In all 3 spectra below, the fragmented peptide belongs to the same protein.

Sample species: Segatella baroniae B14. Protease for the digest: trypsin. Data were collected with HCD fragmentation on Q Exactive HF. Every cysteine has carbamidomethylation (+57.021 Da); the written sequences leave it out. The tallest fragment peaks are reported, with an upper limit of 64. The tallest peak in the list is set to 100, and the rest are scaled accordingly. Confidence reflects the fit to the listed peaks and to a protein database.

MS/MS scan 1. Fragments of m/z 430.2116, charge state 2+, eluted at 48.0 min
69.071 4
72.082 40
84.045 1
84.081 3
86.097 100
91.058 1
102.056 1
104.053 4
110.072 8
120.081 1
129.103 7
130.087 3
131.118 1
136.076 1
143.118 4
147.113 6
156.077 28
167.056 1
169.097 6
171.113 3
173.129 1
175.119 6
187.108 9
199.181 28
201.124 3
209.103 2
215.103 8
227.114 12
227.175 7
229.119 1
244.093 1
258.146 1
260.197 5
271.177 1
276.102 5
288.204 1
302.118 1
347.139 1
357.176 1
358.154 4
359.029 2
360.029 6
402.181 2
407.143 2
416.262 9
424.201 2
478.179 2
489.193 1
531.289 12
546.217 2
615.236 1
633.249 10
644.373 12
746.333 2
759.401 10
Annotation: 156.077 y1, 227.114 y2, 358.154 y3, 489.193 y4, 546.217 y5, 633.249 y6, 746.333 y7, 227.175 b2, 209.103 y2-H2O, 615.236 y6-H2O, 199.181 a2, 173.129 internal-LS-CO, 201.124 internal-LS, 258.146 internal-LSG, 276.102 internal-SGM, 407.143 internal-SGMM, 86.097 immonium L/I, 104.053 immonium M, 110.072 immonium H
Top hit: ILSGMMAH, probability 99%

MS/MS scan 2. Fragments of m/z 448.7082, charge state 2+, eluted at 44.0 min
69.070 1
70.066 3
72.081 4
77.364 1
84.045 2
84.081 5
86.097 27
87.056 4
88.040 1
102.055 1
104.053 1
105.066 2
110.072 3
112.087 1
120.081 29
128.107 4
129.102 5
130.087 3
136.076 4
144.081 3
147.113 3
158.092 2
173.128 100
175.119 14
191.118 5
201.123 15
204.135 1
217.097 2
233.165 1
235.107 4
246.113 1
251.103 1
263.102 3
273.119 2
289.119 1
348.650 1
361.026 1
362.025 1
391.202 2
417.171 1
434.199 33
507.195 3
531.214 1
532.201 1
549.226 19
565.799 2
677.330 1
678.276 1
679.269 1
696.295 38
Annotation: 175.119 y1, 434.199 y4, 549.226 y5, 696.295 y6, 348.650 y6^2+, 201.123 b2, 158.092 y1-NH3, 273.119 y2-NH3, 417.171 y4-NH3, 531.214 y5-H2O, 532.201 y5-NH3, 679.269 y6-NH3, 173.128 a2, 235.107 internal-FD-CO, 263.102 internal-FD, 86.097 immonium L/I, 88.040 immonium D, 112.087 immonium R-NH3, 120.081 immonium F
Top hit: SIFDGSDR, probability 98%

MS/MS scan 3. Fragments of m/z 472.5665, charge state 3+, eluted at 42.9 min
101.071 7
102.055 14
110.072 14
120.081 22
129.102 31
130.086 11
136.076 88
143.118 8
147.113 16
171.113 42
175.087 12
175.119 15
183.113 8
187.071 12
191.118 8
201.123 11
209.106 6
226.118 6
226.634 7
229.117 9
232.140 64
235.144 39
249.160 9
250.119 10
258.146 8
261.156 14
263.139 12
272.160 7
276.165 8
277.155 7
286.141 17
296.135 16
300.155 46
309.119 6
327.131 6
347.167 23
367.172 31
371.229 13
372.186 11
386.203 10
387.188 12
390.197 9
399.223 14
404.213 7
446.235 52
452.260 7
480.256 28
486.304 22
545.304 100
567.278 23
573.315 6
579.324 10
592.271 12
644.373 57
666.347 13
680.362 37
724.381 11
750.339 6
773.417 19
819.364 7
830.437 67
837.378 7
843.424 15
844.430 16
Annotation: 147.113 y1, 261.156 y2, 390.197 y3, 592.271 y4, 347.167 y5^2+, 750.339 y6, 837.378 y7, 296.135 b3, 367.172 b4, 480.256 b5, 579.324 b6, 129.102 y1-H2O, 130.086 y1-NH3, 372.186 y3-H2O, 819.364 y7-H2O, 175.087 b4-H2O^2+, 452.260 a5, 102.055 immonium E, 110.072 immonium H
Top hit: ASHALVSGTW[Oxidation]ENK, probability 90%

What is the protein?
B-1,4-endoglucanase (PBR_0368, D8DY19).

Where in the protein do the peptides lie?
ILSGMMAH (119-126), ASHALVSGTWENK (218-230), SIFDGSDR (749-756).

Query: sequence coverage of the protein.
They cover 29 of 776 residues (4%).